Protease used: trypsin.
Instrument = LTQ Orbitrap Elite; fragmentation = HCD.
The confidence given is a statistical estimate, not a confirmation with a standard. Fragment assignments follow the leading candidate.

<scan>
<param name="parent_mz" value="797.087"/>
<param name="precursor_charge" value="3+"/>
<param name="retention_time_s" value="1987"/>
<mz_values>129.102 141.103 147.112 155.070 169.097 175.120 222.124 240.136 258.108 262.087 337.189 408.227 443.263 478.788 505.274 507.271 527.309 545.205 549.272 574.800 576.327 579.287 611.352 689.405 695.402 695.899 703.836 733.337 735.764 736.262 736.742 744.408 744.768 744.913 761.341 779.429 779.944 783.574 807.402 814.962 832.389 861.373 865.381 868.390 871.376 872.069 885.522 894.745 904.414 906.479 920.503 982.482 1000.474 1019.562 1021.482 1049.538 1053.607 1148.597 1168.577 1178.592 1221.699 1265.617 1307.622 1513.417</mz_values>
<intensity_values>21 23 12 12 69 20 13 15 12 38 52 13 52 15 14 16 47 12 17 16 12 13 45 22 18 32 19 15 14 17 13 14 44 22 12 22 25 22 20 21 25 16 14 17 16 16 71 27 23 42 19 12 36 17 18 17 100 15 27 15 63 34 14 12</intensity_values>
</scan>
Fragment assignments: y1 +R 175.120; y5 689.405; y7 +PV 885.522; y7++ 443.263; y8++ +A 478.788; y9 +P 1053.607; y9++ 527.309; y11 +PA 1221.699; y11++ 611.352; y13++ +PA 695.402; y15++ +PA 779.429; y16++ +A 814.962; b7 761.341; b8 +A 832.389; b10 +PA 1000.474; b12 +PA 1168.577; b13 +P 1265.617; b5-H2O 545.205; b10-H2O 982.482; internal AP-CO 141.103; internal AP 169.097; internal APA 240.136; internal APAP 337.189
Interpretation: FGQDDVVAPAPAPAPAPVVETK[+57.0215]R
Probability: 0.30
Alternatives: FGQDDVVAPAPAPAPAPVVE[+57.0215]TKR 0.10
Precursor neutral mass: 2388.239 Da